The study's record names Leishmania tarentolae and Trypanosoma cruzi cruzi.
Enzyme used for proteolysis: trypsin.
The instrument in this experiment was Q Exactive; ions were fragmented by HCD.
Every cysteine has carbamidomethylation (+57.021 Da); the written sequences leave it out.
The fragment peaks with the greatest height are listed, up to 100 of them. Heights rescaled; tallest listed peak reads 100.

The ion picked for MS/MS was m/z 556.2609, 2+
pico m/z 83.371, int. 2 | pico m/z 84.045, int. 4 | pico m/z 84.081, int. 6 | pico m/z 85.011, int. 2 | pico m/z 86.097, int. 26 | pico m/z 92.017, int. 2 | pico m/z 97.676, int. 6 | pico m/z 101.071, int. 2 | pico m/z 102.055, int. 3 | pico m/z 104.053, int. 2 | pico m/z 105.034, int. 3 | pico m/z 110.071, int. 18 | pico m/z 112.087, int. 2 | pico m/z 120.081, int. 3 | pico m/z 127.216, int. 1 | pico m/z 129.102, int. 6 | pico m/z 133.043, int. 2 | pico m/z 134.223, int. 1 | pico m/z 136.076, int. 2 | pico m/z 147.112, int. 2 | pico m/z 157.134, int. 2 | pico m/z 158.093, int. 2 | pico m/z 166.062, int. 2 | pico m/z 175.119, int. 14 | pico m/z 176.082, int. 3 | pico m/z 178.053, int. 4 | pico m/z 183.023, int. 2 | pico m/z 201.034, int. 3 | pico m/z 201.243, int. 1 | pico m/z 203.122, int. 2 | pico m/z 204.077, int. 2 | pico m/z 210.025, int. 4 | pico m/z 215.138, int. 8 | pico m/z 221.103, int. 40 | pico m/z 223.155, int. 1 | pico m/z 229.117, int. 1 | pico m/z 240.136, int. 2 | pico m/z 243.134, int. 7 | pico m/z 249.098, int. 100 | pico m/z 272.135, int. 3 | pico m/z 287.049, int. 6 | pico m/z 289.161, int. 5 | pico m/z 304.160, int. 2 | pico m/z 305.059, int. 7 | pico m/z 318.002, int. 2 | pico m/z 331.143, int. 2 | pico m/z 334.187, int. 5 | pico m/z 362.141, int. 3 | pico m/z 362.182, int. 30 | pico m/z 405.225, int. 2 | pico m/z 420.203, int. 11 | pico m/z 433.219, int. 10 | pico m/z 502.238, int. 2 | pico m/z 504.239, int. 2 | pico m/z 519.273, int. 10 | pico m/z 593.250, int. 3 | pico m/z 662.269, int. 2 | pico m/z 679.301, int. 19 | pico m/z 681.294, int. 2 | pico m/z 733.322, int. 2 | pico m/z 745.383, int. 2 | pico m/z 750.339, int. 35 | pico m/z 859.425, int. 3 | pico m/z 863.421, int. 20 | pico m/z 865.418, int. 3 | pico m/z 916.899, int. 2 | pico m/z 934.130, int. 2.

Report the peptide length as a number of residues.
9 amino acid residues.

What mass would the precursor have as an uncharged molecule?
The m/z less the proton mass (1.00728), all multiplied by 2, is 1110.507 Da.

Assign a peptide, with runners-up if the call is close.
[-17.0265]-QHLACVMNR
Est. probability: 0.99

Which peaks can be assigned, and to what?
175.12 -> y1, 289.16 -> y2, 420.20 -> y3, 519.27 -> y4, 679.30 -> y5, 750.34 -> y6, 863.42 -> y7, 249.10 -> b2, 362.18 -> b3, 433.22 -> b4, 593.25 -> b5, 158.09 -> y1-NH3, 272.14 -> y2-NH3, 662.27 -> y5-NH3, 84.05 -> a1, 221.10 -> a2, 334.19 -> a3, 405.23 -> a4, 331.14 -> int ACV, 86.10 -> Imm-L/I, 101.07 -> Imm-Q, 104.05 -> Imm-M, 110.07 -> Imm-H, 112.09 -> Imm-R-NH3, 133.04 -> Imm-C(cam)